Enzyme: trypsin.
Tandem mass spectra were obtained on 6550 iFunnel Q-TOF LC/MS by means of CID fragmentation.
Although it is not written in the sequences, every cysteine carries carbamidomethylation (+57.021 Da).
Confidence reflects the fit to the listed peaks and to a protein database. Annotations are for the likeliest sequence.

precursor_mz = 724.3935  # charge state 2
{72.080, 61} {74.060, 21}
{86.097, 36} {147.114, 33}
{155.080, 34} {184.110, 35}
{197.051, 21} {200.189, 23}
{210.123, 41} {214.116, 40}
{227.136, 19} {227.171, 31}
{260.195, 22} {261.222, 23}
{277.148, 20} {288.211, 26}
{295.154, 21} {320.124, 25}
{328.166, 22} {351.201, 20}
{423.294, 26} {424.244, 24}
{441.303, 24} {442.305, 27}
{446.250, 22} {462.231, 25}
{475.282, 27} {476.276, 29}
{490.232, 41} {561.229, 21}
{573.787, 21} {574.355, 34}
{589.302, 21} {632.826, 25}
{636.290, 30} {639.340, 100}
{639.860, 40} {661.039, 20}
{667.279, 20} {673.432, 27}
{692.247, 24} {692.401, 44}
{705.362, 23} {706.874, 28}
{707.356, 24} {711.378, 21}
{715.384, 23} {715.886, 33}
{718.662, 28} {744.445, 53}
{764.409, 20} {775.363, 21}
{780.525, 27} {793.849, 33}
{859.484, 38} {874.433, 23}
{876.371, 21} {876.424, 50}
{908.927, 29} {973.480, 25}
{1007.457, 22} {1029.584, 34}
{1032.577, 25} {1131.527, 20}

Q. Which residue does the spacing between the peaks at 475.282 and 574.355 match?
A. Difference 99.073, in line with valine (V) (residue mass 99.068).

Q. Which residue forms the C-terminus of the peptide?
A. The residue is lysine (K).

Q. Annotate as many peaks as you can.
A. y1 +K (147.114), y2 +L (260.195), y4 +TN (475.282), y5 +V (574.355), y6 +V (673.432), y8 +DA (859.484), y10 +AV (1029.584), y12²⁺ +TM[Oxidation] (639.340), b5 (490.232), b6 +V (589.302), b8 +DA (775.363), b9 +V (874.433), prec-H2O²⁺ (715.384), prec-NH3²⁺ (715.886), int(TM[Oxidation]A) (320.124), immonium V (72.080), immonium T (74.060), immonium L/I (86.097)

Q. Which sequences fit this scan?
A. GITM[Oxidation]AVDAVVTNLK
Confidence: 0.99